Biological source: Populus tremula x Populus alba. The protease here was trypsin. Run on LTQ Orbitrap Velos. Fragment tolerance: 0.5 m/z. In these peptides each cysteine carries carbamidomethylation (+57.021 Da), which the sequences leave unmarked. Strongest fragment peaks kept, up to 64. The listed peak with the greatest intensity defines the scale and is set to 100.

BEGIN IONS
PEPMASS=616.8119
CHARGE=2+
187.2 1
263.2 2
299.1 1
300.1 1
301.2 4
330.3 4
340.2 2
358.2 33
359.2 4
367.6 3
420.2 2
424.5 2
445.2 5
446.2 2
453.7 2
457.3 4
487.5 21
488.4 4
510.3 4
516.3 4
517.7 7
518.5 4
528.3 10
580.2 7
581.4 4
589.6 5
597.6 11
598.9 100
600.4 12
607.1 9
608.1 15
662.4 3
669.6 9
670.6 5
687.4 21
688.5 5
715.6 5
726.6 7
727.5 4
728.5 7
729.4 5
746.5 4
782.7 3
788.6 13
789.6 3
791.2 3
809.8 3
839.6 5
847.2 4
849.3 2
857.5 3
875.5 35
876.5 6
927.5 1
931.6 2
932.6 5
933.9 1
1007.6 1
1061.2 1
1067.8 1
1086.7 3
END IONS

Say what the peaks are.
301.2 y3, 487.5 y5, 600.4 y6, 687.4 y7, 788.6 y8, 875.5 y9, 445.2 b4, 746.5 b7, 932.6 b9, 1086.7 b11, 528.3 b5-H2O, 728.5 b7-H2O, 330.3 a3, 358.2 y4 or b3, 608.1 prec-H2O++, 446.2 b4 iso1, 488.4 y5 iso1, 688.5 y7 iso1, 789.6 y8 iso1, 876.5 y9 iso1

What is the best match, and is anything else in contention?
(-17.03)-QFVSTSLEGPGK
Estimated confidence: very strong, 99%

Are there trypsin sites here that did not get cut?
It has none.

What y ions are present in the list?
y3, y5, y6, y7, y8 and y9.

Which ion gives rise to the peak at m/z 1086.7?
That's b11 at m/z 1086.7, in other words the first 11 residues (QFVSTSLEGPG), charge 1+.

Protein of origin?
Uncharacterized protein (D5086_012280, A0ACC4C2E7), residues 537 to 548.